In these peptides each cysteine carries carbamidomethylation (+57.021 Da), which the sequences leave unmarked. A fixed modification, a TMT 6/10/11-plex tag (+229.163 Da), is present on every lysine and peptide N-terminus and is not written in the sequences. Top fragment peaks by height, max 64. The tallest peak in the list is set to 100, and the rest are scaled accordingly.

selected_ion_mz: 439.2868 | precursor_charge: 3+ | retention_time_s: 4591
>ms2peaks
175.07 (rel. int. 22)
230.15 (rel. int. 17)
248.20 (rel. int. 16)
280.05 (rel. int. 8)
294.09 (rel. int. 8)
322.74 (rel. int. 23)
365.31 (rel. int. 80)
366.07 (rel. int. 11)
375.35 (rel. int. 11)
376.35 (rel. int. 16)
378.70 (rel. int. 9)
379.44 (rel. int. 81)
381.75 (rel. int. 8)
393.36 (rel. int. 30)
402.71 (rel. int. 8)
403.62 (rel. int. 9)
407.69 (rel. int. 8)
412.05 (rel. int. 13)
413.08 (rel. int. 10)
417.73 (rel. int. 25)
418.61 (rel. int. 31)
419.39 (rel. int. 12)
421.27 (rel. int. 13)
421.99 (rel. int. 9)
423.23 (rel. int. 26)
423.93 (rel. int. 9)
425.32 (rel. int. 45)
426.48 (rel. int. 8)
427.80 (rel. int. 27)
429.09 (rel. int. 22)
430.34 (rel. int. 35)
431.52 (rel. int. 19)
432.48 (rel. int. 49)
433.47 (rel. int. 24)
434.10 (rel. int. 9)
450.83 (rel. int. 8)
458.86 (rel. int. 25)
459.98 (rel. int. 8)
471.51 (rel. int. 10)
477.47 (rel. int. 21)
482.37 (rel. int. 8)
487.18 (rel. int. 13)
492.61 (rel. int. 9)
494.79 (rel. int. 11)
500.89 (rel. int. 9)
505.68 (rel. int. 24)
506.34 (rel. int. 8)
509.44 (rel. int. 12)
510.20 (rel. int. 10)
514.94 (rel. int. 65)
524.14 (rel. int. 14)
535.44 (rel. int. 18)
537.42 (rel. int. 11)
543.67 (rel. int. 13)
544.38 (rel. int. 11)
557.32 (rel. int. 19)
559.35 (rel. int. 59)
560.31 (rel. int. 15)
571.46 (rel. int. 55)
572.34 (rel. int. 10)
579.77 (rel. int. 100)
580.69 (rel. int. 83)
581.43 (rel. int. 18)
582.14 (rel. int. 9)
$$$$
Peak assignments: 175.07 y_1 | 280.05 y_5++ | 294.09 b_1++ | 365.31 y_7++ | 375.35 y_3 | 379.44 b_3++ | 427.80 b_4++ | 471.51 b_5++ | 514.94 b_6++ | 559.35 y_5 or a_1 | 571.46 b_7++
Match: KGIPSSLR
Estimated confidence: 0.99
Alternative assignments: none close
Mods: only the fixed ones | Chemical formula: C53[13C]8H108N14[15N]2O15 | Precursor mass error: -0.3 ppm | Matched intensity: 30% | Backbone bonds with an ion: 6 of 7 | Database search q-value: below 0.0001 | Protein match: TBC1 domain family member 10B (TBC1D10B, Q4KMP7) | Location: 359-366 | Organism: Homo sapiens | Precursor neutral mass: 1314.839 Da | Order not shown by the fragments: G2-I3

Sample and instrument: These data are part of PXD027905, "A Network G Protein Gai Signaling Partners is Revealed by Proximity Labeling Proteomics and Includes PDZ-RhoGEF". Sample source (organism): Homo sapiens. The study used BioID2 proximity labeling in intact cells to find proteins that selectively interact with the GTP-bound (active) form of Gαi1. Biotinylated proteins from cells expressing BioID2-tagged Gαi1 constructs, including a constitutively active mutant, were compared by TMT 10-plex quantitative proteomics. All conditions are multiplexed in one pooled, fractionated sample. Enzymatic digestion was performed using trypsin. Fragment spectra were generated by CID and measured on Orbitrap Fusion. MS2 resolution: low (0.5 m/z tolerance).